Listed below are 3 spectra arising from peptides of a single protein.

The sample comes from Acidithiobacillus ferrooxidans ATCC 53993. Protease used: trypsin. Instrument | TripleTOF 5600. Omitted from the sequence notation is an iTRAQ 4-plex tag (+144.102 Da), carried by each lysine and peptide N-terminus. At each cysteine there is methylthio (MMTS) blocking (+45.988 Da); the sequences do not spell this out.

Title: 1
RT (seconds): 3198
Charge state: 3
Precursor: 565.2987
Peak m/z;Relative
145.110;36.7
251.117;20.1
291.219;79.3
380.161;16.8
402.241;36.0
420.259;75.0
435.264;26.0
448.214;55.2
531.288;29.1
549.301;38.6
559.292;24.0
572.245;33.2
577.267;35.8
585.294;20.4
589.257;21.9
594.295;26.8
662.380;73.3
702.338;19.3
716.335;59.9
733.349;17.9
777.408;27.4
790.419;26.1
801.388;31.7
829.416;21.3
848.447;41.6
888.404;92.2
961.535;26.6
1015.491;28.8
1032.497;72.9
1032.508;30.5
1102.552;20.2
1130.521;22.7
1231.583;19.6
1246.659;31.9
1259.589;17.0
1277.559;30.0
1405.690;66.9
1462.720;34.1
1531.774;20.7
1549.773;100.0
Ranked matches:
  SSEERLADLEEK [secure]
Fragment matches:
- intact tag, 145.11
- y1, 291.22
- y2-H2O, 402.24
- y2, 420.26
- b3, 448.21
- y3-H2O, 531.29
- y3, 549.30
- p-H2O+++, 559.29
- b4, 577.27
- y4, 662.38
- b11++, 702.34
- b5-NH3, 716.34
- b5, 733.35
- y5, 777.41
- b6-NH3, 829.42
- y6, 848.45
- y7, 961.54
- b8-NH3, 1015.49
- b8, 1032.51
- y9, 1246.66

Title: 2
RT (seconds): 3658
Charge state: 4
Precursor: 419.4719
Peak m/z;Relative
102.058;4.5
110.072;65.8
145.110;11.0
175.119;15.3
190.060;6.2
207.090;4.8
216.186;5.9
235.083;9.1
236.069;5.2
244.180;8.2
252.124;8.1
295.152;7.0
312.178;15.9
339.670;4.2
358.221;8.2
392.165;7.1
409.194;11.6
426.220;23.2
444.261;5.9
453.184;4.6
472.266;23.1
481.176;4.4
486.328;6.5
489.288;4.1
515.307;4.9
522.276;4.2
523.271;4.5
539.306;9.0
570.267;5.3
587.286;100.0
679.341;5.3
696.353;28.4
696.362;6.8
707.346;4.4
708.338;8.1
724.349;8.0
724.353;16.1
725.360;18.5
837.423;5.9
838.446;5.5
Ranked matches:
  VGGNDHLLGELNHR [secure]
Fragment matches:
- imm(H), 110.07
- intact tag, 145.11
- y1, 175.12
- a1, 216.19
- b1, 244.18
- y2-NH3, 295.15
- y2, 312.18
- b3, 358.22
- y3-NH3, 409.19
- y3, 426.22
- b4, 472.27
- y4-NH3, 522.28
- y4, 539.31
- b5-NH3, 570.27
- b5, 587.29
- y12-NH3++, 679.34
- a6, 696.35
- y6-H2O, 707.35
- y6-NH3, 708.34
- b6, 724.35
- y6, 725.36
- b7, 837.42
- y7, 838.45

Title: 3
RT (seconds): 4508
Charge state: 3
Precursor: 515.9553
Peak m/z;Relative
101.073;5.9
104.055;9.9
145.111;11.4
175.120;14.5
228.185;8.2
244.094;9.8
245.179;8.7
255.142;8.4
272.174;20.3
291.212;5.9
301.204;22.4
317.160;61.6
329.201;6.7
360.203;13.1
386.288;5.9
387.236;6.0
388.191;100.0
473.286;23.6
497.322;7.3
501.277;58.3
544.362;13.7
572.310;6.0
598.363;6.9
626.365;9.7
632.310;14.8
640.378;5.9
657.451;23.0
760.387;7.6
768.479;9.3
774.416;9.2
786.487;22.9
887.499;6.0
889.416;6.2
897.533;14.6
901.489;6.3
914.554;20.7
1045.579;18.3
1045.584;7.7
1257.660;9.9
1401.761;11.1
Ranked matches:
  GDALMQELKPR [secure]
Fragment matches:
- imm(M), 104.06
- y1, 175.12
- y2-NH3, 255.14
- y2, 272.17
- b2, 317.16
- a3, 360.20
- internal-LK, 386.29
- b3, 388.19
- a4, 473.29
- b4, 501.28
- y3, 544.36
- b5, 632.31
- y4, 657.45
- b6, 760.39
- y5-H2O, 768.48
- y5, 786.49
- b7, 889.42
- y6-NH3, 897.53
- y6, 914.55
- y7, 1045.58
- b9-NH3, 1257.66

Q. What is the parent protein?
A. Uncharacterized protein (DN052_06940, A0A2W1K8J8).

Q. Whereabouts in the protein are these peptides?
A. SSEERLADLEEK (12-23), VGGNDHLLGELNHR (89-102), GDALMQELKPR (103-113).

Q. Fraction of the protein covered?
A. A total of 37 of 122 residues (30%).